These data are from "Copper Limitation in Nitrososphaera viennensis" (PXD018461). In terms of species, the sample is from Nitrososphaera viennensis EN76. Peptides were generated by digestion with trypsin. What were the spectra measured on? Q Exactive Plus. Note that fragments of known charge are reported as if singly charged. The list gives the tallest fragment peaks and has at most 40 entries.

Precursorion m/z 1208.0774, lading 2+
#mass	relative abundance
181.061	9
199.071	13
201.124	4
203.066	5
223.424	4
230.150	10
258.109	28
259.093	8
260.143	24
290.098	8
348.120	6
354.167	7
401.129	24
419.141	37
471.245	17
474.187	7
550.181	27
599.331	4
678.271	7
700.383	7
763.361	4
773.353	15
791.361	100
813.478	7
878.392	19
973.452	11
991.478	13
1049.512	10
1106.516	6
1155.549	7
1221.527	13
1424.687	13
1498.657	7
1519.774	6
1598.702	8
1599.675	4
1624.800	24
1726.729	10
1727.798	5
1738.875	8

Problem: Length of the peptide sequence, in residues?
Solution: 21 amino acid residues.

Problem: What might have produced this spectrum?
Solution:
1) SDSEMKISIDDFETKLVEEIS	high

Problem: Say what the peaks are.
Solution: y12 = 1424.69; y14 = 1624.80; b2 = 203.07; b3 = 290.10; b4 = 419.14; b5 = 550.18; b6 = 678.27; b7 = 791.36; b8 = 878.39; b9 = 991.48; b10 = 1106.52; b11 = 1221.53; b14 = 1598.70; b20++ = 1155.55; y2-H2O = 201.12; b4-H2O = 401.13; b7-H2O = 773.35; b9-H2O = 973.45; a7 = 763.36; internal TK = 230.15; internal EE = 259.09; internal MK = 260.14; internal SEM = 348.12; internal LVEE = 471.25

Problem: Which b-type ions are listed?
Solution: b2, b3, b4, b5, b6, b7, b8, b9, b10, b11, b14 and b20.